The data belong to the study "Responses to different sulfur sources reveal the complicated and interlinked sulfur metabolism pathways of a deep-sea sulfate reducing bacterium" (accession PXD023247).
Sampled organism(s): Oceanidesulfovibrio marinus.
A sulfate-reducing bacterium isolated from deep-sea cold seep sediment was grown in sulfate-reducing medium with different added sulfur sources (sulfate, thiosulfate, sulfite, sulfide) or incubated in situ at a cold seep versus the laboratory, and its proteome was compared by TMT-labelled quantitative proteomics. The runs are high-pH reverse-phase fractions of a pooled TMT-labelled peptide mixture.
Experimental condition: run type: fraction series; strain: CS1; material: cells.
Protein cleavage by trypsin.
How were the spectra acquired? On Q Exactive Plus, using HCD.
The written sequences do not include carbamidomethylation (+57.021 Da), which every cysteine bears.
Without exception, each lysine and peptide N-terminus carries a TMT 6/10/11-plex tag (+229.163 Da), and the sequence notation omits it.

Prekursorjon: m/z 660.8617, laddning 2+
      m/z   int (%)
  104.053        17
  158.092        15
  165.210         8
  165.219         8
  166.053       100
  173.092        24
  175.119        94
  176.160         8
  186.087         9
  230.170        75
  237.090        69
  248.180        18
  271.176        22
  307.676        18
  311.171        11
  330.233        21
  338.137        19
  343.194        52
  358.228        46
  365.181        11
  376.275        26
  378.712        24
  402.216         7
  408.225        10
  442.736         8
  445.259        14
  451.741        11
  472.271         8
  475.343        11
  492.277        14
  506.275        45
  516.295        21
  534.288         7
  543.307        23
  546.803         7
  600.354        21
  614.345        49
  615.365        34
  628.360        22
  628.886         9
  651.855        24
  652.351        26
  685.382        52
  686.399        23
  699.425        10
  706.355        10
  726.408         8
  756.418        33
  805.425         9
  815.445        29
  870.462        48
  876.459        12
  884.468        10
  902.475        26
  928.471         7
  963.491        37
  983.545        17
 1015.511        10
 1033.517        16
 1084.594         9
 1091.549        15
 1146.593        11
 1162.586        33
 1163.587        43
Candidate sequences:
- QSAVAESMLR (prob. 0.99)
PTMs: only the fixed ones | Chemical formula: C52[13C]4H98N15[15N]O18S | Monoisotopic mass: 1319.7070 Da | Share of listed intensity explained: 43% | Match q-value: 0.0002 | Neutral mass: 1319.709 Da
Ion assignments: 175.119 (y1), 230.170 (cleaved tag), 358.228 (b1), 506.275 (y4), 963.491 (y9), 615.365 (b4), 815.445 (b6), 652.351 (precursor-NH3++), 902.475 (b7), 651.855 (precursor-H2O++), 686.399 (b5), 271.176 (y2-NH3), 516.295 (b3), 330.233 (a1), 104.053 (imm(M)), 1033.517 (b8), 158.092 (y1-NH3), 445.259 (b2), 876.459 (y8), 1146.593 (b9), 1015.511 (b8-H2O), 884.468 (b7-H2O), 706.355 (y6), 805.425 (y7), 402.216 (y3-NH3)